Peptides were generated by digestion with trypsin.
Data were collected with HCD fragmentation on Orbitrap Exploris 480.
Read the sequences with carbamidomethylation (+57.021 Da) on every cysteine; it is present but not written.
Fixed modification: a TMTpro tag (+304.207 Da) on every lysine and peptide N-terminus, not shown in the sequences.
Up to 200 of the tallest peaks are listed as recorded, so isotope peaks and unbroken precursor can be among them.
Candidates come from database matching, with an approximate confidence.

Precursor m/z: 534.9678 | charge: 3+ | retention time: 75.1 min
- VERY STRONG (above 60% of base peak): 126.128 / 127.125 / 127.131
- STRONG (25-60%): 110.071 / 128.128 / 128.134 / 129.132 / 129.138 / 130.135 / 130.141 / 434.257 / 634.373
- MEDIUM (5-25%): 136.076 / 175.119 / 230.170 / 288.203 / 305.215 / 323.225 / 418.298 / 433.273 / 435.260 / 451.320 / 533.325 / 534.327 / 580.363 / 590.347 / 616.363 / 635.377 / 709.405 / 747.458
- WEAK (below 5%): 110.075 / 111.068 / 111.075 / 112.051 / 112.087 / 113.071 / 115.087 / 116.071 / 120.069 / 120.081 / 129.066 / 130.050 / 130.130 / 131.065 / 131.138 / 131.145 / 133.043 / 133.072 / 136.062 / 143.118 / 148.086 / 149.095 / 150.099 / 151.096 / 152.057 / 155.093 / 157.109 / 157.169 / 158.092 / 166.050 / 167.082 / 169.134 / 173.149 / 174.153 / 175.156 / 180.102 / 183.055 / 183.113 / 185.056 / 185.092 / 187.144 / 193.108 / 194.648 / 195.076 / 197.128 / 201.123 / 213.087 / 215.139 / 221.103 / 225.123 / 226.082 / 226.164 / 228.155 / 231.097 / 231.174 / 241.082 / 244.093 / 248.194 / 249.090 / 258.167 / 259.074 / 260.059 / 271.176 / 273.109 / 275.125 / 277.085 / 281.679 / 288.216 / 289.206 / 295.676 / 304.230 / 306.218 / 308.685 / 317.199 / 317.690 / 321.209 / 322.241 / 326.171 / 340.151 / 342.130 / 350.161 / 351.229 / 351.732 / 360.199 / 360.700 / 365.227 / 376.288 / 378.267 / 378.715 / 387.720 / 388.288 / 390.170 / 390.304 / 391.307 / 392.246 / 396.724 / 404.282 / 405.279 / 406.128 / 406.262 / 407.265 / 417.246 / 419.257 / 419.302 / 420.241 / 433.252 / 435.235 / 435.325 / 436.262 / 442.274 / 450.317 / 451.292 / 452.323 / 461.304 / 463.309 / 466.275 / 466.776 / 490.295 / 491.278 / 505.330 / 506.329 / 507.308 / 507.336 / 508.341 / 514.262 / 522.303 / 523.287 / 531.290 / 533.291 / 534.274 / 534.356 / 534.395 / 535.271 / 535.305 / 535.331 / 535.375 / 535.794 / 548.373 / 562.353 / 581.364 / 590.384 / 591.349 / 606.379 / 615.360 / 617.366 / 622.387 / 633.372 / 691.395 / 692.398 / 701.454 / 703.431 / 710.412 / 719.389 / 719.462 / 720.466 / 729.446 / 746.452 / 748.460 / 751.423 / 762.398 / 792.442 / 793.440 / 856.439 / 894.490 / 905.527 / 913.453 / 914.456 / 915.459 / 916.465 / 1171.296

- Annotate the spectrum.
  m/z 126.128: reporter ion
m/z 127.125: reporter ion
m/z 127.131: reporter ion
m/z 128.128: reporter ion
m/z 128.134: reporter ion
m/z 129.132: reporter ion
m/z 129.138: reporter ion
m/z 130.130: reporter ion
m/z 130.135: reporter ion
m/z 130.141: reporter ion
m/z 131.138: reporter ion
m/z 131.145: reporter ion
m/z 183.113: VT-H2O internal
m/z 187.144: TI-CO internal
m/z 197.128: TI-H2O internal
m/z 201.123: VT internal
m/z 215.139: TI internal
m/z 226.164: y1 2+
m/z 249.090: M(ox)E-CO internal
m/z 259.074: M(ox)E-H2O internal
m/z 277.085: M(ox)E internal
m/z 281.679: y2-H2O 2+
m/z 305.215: whole tag
m/z 306.218: whole tag 13C
m/z 390.170: IM(ox)E internal
m/z 406.128: M(ox)EE internal
m/z 406.262: a1
m/z 407.265: a1 13C
m/z 434.257: b1
m/z 435.260: b1 13C
m/z 436.262: b1 13C2
m/z 451.320: y1
m/z 452.323: y1 13C
m/z 505.330: a2
m/z 533.325: b2
m/z 534.327: b2 13C
m/z 562.353: y2-H2O
m/z 580.363: y2
m/z 581.364: y2 13C
m/z 606.379: a3
m/z 616.363: b3-H2O
m/z 617.366: b3-H2O 13C
m/z 634.373: b3
m/z 635.377: b3 13C
m/z 691.395: y3-H2O
m/z 692.398: y3-H2O 13C
m/z 709.405: y3
m/z 710.412: y3 13C
m/z 719.462: a4
m/z 720.466: a4 13C
m/z 729.446: b4-H2O
m/z 747.458: b4
m/z 748.460: b4 13C
m/z 792.442: y4-CH4SO
m/z 793.440: y4-CH4SO 13C
m/z 856.439: y4
m/z 894.490: b5
m/z 905.527: y5-CH4SO

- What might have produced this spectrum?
  EVTIM(ox)EEK [confident, 99%]